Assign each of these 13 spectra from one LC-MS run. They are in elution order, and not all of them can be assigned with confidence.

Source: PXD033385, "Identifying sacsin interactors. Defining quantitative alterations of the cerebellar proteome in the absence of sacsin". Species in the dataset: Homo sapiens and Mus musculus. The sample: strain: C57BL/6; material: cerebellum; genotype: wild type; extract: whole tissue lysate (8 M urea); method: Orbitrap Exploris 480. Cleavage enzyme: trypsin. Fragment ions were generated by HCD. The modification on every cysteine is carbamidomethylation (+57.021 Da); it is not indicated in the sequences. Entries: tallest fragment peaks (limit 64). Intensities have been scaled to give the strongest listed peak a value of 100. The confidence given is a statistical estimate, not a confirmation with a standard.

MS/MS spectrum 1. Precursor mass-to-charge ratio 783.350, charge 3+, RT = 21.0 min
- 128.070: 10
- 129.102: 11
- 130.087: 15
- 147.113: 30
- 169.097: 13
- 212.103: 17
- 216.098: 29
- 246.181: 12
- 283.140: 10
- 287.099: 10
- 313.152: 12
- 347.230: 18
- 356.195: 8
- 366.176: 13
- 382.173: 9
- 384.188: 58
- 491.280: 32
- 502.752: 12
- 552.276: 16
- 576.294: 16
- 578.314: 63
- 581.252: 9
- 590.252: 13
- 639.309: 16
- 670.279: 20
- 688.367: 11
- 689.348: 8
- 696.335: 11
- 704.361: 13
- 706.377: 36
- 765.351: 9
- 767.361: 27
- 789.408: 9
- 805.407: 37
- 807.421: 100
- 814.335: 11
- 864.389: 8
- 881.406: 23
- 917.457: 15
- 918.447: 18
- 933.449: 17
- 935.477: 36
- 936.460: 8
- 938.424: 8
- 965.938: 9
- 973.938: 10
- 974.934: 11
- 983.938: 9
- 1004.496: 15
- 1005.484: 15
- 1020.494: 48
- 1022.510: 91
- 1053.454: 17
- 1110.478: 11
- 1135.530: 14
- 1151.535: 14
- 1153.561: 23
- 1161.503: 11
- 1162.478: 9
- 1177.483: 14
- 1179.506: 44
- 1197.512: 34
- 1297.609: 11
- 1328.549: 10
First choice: APNTPASGANGDGS[Dehydrated]M[Oxidation]SQTQSGSTVK (70%); else APNTPASGANGDGSM[Oxidation]S[Dehydrated]QTQSGSTVK (15%)
Organism: Achromobacter lyticus
Annotated peaks, assuming the first: y1 147.113; y2 246.181; y3 347.230; y5 491.280; y6 578.314; y7 706.377; y8 807.421; y9 935.477; y10 1022.510; b2 169.097; b3 283.140; b4 384.188; b6 552.276; b7 639.309; b8 696.335; b9 767.361; b10 881.406; b11 938.424; b12 1053.454; b13 1110.478; b14 1179.506; y1-H2O 129.102; y1-NH3 130.087; y7-H2O 688.367; y7-NH3 689.348; y8-H2O 789.408; y9-H2O 917.457; y9-NH3 918.447; y10-H2O 1004.496; y10-NH3 1005.484; y10-H2O 2+ 502.752; y11-H2O 1151.535; y21-H2O 2+ 973.938; b4-H2O 366.176; b10-NH3 864.389; b14-H2O 1161.503; b14-NH3 1162.478; a4 356.195; PN internal 212.103; NT internal 216.098; NGD internal 287.099; PNT internal 313.152

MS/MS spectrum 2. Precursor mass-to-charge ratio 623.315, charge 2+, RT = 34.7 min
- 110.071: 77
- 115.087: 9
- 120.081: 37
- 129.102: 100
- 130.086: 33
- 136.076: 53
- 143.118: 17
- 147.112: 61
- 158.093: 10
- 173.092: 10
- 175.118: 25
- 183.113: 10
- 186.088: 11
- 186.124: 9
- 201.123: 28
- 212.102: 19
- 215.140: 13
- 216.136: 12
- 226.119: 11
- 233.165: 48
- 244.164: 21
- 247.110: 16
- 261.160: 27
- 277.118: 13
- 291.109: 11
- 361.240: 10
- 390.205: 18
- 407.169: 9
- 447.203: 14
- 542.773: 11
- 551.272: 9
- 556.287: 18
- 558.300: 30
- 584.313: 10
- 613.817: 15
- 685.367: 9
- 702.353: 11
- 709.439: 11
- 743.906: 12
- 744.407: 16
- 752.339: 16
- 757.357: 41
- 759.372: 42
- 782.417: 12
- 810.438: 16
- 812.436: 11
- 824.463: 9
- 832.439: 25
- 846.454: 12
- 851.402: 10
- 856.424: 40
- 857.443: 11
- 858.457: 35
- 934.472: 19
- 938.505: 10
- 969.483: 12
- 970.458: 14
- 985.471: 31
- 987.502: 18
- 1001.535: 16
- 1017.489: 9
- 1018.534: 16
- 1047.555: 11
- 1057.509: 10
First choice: LFEVGGSPSNT[Dehydrated]R (85%)
Theoretical neutral mass: 1244.6149 Da
Cleavages seen: 5 of 11
Order taken from the database: L1-F2, G5-S7, P8-T11
Annotated peaks: y1 175.118; y5 556.287; y8 757.357; y9 856.424; y10 985.471; b2 261.160; b3 390.205; y1-NH3 158.093; b10-H2O 970.458; a2 233.165; imm F 120.081

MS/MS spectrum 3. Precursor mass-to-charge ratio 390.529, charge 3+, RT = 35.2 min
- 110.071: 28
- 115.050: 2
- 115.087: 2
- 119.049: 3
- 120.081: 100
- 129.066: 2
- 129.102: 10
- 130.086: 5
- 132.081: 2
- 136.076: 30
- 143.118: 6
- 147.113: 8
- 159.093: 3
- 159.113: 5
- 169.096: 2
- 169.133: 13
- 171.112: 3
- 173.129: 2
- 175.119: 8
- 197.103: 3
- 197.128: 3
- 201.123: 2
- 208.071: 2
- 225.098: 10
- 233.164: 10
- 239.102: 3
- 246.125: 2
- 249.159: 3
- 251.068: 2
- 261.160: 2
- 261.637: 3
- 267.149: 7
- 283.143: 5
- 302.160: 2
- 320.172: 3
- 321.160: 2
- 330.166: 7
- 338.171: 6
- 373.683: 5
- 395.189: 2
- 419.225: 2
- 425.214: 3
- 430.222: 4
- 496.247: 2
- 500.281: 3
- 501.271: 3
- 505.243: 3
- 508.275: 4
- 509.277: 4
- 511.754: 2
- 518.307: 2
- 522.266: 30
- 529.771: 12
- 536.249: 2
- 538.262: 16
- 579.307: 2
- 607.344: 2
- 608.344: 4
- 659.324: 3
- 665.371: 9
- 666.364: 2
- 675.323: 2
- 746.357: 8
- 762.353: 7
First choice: no peptide assigned

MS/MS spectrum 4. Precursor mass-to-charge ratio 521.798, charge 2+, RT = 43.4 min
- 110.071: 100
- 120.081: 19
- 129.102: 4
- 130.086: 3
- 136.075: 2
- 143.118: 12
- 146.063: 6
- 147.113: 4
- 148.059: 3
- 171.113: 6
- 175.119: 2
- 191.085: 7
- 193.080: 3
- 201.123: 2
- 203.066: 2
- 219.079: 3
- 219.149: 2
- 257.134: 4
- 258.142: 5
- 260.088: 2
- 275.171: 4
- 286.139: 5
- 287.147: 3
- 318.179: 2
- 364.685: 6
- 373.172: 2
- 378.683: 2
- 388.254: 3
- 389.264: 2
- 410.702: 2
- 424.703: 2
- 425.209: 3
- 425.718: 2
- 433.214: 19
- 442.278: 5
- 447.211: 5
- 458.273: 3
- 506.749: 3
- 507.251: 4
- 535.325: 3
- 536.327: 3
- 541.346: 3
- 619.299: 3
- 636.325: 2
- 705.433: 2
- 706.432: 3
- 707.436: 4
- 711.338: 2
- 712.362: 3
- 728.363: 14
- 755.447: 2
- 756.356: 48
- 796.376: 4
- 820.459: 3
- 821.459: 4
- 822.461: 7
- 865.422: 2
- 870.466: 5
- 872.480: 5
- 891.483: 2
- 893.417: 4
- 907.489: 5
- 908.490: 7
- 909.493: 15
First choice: no reliable match

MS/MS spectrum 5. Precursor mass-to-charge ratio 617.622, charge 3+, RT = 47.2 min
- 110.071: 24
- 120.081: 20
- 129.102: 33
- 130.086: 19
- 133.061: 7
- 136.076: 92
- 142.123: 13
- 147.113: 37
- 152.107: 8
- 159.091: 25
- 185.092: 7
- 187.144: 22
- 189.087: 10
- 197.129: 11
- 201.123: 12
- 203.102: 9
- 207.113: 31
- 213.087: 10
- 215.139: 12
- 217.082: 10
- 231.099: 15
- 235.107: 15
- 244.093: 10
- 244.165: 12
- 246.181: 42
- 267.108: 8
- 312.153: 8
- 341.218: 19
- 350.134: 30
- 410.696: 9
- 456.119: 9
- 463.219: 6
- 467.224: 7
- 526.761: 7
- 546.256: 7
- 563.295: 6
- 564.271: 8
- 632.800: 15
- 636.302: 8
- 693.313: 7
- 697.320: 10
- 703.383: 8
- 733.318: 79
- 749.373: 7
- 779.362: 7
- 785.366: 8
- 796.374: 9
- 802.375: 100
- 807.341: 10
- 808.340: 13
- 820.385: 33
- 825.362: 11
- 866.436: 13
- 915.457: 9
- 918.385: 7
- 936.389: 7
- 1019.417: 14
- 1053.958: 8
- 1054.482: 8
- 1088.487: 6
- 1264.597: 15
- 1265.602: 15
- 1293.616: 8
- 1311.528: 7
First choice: unidentified

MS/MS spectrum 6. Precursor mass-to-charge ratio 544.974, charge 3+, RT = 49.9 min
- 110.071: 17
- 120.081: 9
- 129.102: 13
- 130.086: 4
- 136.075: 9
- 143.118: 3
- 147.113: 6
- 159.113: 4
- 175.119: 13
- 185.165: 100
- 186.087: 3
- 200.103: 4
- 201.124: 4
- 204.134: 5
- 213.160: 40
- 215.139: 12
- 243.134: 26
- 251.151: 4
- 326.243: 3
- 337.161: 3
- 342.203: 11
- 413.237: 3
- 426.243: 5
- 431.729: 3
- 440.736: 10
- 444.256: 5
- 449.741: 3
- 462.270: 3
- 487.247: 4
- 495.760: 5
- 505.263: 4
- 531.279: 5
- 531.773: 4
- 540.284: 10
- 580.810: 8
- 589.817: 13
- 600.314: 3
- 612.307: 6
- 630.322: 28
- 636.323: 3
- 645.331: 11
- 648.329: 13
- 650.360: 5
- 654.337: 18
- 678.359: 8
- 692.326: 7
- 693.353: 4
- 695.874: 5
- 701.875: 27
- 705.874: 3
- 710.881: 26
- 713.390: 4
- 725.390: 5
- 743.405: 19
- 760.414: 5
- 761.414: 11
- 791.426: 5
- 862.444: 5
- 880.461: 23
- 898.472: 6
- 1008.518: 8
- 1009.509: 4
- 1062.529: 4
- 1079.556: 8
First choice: no reliable match

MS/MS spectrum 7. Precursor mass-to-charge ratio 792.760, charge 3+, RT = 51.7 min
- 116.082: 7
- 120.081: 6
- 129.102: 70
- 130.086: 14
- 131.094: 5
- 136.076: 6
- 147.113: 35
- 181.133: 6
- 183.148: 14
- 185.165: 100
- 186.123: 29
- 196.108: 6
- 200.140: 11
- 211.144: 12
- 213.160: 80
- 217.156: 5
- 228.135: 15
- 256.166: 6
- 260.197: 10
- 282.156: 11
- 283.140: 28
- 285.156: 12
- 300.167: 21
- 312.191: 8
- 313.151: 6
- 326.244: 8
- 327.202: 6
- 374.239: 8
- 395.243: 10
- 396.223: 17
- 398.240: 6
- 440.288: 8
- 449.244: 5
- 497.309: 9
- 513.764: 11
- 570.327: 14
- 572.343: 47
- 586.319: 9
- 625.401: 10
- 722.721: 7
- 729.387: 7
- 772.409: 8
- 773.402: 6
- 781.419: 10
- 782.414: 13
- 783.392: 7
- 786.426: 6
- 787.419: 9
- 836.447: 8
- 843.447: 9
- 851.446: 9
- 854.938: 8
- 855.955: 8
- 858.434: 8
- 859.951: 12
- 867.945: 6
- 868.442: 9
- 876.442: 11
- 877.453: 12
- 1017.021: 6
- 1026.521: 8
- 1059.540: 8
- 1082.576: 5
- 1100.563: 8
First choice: LVINGKPIT[Phospho]IFQERDPTNIK (90%)
Theoretical neutral mass: 2375.2614 Da
Cleavages seen: 10 of 19
Order taken from the database: L1-V2, P7-F11, Q12-D15, P16-T17
Annotated peaks: y1 147.113; y2 260.197; y3 374.239; y5 572.343; y9 1100.563; y14 2+ 876.442; y18 2+ 1082.576; b2 213.160; b3 326.244; b4 440.288; b5 497.309; b6 625.401; y1-H2O 129.102; y1-NH3 130.086; y17-H2O 2+ 1017.021; b14-H2O 2+ 836.447; a2 185.165; PI-CO internal 183.148; GK internal 186.123; IN-CO internal 200.140; PI internal 211.144; IN internal 228.135; ING internal 285.156; NGK internal 300.167; PTN internal 313.151; VIN internal 327.202; imm F 120.081

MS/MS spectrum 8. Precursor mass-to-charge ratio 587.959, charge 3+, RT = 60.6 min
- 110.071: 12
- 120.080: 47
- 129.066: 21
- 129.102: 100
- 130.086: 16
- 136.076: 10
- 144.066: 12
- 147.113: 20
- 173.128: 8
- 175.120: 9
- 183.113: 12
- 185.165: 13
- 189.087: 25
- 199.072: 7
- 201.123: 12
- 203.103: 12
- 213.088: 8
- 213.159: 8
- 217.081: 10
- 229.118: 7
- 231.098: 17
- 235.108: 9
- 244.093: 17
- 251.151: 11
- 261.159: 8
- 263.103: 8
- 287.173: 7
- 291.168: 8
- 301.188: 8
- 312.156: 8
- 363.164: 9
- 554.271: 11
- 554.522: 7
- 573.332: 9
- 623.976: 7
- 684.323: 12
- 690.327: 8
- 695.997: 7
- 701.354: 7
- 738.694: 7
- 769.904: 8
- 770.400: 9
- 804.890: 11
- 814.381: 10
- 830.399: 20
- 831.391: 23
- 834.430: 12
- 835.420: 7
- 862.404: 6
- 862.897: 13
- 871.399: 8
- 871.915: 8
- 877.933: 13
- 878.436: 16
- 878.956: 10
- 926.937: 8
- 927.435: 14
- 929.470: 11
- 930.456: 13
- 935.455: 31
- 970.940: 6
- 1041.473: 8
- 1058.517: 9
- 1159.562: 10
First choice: GADFLVTEVENGGS[Dehydrated]LGSK (75%)
Annotated peaks: y1 147.113; y3 291.168; y8 701.354; y9 830.399; y10 929.470; y11 1058.517; y12 1159.562; b2 129.066; b3 244.093; y1-H2O 129.102; y1-NH3 130.086; y8-NH3 684.323; y11-NH3 1041.473; imm F 120.080

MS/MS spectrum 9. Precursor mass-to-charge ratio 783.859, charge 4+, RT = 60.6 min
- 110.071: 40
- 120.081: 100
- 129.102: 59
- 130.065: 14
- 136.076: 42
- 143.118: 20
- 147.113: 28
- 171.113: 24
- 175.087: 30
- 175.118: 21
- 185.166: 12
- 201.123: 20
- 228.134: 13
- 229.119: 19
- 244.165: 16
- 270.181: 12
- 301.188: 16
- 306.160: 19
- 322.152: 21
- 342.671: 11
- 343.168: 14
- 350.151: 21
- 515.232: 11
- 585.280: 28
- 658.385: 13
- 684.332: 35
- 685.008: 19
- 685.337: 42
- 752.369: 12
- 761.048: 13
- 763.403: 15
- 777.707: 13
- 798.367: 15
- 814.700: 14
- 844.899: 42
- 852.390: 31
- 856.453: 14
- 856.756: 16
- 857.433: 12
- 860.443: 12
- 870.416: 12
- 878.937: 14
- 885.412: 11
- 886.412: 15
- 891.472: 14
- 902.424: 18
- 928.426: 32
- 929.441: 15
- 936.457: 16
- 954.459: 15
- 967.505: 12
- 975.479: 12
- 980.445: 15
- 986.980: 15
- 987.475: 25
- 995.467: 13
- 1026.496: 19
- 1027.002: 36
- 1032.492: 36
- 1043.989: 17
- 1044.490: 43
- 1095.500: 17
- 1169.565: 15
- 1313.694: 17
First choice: no reliable match

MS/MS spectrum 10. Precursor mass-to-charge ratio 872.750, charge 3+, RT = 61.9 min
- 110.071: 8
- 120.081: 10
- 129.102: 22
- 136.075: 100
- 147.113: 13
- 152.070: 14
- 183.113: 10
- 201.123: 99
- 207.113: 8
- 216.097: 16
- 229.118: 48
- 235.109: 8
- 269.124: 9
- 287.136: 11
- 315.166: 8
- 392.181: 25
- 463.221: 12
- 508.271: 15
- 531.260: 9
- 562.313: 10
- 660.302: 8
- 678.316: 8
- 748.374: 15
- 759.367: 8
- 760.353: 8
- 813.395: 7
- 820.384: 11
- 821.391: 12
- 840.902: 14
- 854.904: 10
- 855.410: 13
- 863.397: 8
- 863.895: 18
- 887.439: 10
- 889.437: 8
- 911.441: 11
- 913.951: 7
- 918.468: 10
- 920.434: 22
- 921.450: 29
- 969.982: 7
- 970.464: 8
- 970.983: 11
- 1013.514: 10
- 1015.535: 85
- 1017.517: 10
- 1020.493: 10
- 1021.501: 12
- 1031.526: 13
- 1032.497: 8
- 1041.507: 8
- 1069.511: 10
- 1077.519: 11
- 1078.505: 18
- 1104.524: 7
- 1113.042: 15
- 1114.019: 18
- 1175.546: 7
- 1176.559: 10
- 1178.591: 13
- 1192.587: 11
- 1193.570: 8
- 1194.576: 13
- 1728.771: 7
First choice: DLYANTVLSGGS[Formyl]TMYPGIADRMQK (60%); else DLYANTVLSGGST[Formyl]MYPGIADRMQK (25%)
Annotated peaks, assuming the first: y1 147.113; y4 562.313; y6 748.374; y8 918.468; y9 1015.535; y9 2+ 508.271; y10 1178.591; y15 2+ 820.384; y16 2+ 863.895; y17 2+ 920.434; y18 2+ 969.982; y19 2+ 1020.493; y20 2+ 1077.519; y21 2+ 1113.042; y22 2+ 1194.576; b2 229.118; b3 392.181; b4 463.221; b6 678.316; y1-H2O 129.102; y16-H2O 2+ 854.904; y17-H2O 2+ 911.441; y21-NH3 2+ 1104.524; b6-H2O 660.302; b7-H2O 759.367; b7-NH3 760.353; a2 201.123; YA-CO internal 207.113; NT internal 216.097; YA internal 235.109; ANT-H2O internal 269.124; ANT internal 287.136; NTV internal 315.166; imm Y 136.075; y16-H2O 2+ M+1 855.410

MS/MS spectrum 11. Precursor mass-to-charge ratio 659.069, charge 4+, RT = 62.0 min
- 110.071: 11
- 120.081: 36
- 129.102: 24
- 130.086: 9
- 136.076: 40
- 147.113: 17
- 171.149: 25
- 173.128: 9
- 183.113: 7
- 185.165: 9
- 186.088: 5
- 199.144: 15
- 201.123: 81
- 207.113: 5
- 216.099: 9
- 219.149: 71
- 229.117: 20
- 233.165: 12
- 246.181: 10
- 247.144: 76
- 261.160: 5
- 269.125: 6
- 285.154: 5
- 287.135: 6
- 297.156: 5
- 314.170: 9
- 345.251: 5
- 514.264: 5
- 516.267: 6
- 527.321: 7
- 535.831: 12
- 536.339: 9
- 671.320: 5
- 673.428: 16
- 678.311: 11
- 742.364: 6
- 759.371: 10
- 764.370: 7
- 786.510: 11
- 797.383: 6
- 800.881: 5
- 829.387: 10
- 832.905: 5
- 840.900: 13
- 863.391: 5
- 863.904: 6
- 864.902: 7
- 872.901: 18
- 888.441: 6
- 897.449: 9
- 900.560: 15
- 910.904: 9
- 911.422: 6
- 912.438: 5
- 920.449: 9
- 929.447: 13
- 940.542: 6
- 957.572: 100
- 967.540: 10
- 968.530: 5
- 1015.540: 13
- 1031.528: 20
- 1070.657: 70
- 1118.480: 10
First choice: DLYANNVLSGGTTMYPGIADRM[Oxidation]QK isolated at M+2 (35%); else DLYANNVLSGGTTMYP[Oxidation]GIADRMQK isolated at M+2 (20%)
Annotated peaks, assuming the first: y1 147.113; y6 764.370; y9 1031.528; y9 2+ 516.267; y16 2+ 864.902; b2 229.117; y1-H2O 129.102; y1-NH3 130.086; y16-CH4SO 2+ 832.905; y17-H2O 2+ 912.438; a2 201.123; GGT internal 216.099; imm Y 136.076

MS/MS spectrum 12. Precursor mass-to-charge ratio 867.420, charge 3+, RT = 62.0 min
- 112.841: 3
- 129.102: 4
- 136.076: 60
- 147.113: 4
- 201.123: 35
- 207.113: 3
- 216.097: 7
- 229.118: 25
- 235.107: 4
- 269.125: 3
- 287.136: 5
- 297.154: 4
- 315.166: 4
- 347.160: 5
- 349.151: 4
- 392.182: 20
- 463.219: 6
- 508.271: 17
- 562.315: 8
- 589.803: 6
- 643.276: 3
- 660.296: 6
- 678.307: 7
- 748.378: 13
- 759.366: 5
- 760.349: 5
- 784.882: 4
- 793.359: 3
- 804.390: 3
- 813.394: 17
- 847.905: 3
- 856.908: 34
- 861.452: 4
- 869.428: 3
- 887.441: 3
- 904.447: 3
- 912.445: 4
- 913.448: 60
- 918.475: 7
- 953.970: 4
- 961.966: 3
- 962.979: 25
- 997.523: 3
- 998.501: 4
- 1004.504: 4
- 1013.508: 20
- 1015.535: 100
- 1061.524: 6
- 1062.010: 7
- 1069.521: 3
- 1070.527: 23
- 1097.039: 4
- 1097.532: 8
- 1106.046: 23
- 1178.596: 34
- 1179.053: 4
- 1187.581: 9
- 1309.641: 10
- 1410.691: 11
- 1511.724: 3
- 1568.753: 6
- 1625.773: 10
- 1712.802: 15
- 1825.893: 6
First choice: DLYANTVLSGGT[Dehydrated]TM[Oxidation]YPGIADRMQK (25%); else DLYANTVLSGGT[Dehydrated]TM[Oxidation]YPGLADRMQK (25%); else DLYANTVLSGGTT[Dehydrated]M[Oxidation]YPGIADRMQK (25%); else DLYANTVLS[Dehydrated]GGTTM[Oxidation]YPGIADRMQK (5%)
Annotated peaks, assuming the first: y1 147.113; y4 562.315; y6 748.378; y7 861.452; y8 918.475; y9 1015.535; y9 2+ 508.271; y10 1178.596; y10 2+ 589.803; y17 2+ 912.445; y18 2+ 961.966; y20 2+ 1069.521; b2 229.118; b3 392.182; b4 463.219; b6 678.307; y1-H2O 129.102; y9-H2O 997.523; y9-NH3 998.501; b6-H2O 660.296; b7-H2O 759.366; b7-NH3 760.349; a2 201.123; YA-CO internal 207.113; NT internal 216.097; YA internal 235.107; ANT-H2O internal 269.125; ANT internal 287.136; NTV-H2O internal 297.154; NTV internal 315.166; YAN internal 349.151; imm Y 136.076

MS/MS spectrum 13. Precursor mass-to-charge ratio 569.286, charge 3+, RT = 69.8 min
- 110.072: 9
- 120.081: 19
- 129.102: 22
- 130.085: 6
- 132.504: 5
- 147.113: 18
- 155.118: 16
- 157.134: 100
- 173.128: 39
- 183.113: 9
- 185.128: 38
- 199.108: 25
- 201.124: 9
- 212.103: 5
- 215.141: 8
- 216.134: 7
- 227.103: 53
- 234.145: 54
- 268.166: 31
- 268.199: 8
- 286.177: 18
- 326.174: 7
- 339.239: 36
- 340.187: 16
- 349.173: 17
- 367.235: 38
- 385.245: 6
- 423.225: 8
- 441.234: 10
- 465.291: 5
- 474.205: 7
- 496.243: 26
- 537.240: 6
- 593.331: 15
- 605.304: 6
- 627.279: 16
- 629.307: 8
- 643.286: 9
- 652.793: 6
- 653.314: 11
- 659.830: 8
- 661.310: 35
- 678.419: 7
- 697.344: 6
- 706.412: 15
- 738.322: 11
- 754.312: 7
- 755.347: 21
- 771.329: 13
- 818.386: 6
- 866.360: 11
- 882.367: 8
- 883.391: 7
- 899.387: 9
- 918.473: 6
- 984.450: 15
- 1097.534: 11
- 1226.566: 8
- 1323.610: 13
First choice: ALTVPE[Dehydrated]LTQQM[Oxidation]FDSK (60%); else ALTVP[Oxidation]E[Dehydrated]LTQQMFDSK (15%); else ALTVPELT[Dehydrated]QQM[Oxidation]FDSK (10%)
Annotated peaks, assuming the first: y1 147.113; y2 234.145; y3 349.173; y4 496.243; y5 643.286; y6 771.329; y7 899.387; y11 2+ 661.310; b2 185.128; b3 286.177; b4 385.245; b6 593.331; b7 706.412; y1-H2O 129.102; y1-NH3 130.085; y2-H2O 216.134; y6-NH3 754.312; y7-NH3 882.367; y11-CH4SO 2+ 629.307; y11-NH3 2+ 652.793; b3-H2O 268.166; b4-H2O 367.235; a2 157.134; a7 678.419; TV-CO internal 173.128; TV-H2O internal 183.113; TV internal 201.124; LT internal 215.141; E[Dehydrated]LT internal 326.174; PE[Dehydrated]LT internal 423.225; imm F 120.081